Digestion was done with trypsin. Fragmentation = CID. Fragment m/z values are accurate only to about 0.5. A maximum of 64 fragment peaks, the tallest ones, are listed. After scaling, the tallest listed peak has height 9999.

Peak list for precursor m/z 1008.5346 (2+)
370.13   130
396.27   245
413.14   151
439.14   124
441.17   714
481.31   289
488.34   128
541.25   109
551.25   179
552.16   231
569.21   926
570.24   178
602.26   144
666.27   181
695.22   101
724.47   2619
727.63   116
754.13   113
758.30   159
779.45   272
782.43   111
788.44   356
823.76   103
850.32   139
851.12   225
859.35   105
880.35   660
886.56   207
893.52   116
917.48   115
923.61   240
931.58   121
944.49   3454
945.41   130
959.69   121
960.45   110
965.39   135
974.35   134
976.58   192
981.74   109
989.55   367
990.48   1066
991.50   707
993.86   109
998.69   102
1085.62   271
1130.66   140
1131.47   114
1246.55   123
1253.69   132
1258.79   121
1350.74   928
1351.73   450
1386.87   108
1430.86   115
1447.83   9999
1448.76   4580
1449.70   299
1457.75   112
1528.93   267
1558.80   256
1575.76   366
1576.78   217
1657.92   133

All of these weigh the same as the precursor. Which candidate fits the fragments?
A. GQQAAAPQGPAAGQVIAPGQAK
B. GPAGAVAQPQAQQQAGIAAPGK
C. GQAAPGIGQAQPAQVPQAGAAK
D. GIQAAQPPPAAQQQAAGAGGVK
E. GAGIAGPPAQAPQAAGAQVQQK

Selected: D, GIQAAQPPPAAQQQAAGAGGVK. b and y ions matched: 0 for A, 3 for B, 2 for C, 23 for D and 7 for E.

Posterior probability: 0.99
Identified fragments: 1447.83 = y16 | 1448.76 = y16 13C | 724.47 = y16++ | 1350.74 = y15 | 569.21 = b6 | 441.17 = b5 | 1351.73 = y15 13C | 1575.76 = y17 | 788.44 = y17++ | 1085.62 = y12 | 1528.93 = b16 | 1558.80 = y17-NH3 | 923.61 = y20++ | 552.16 = b6-NH3 | 1576.78 = y17 13C | 886.56 = y10 | 570.24 = b6 13C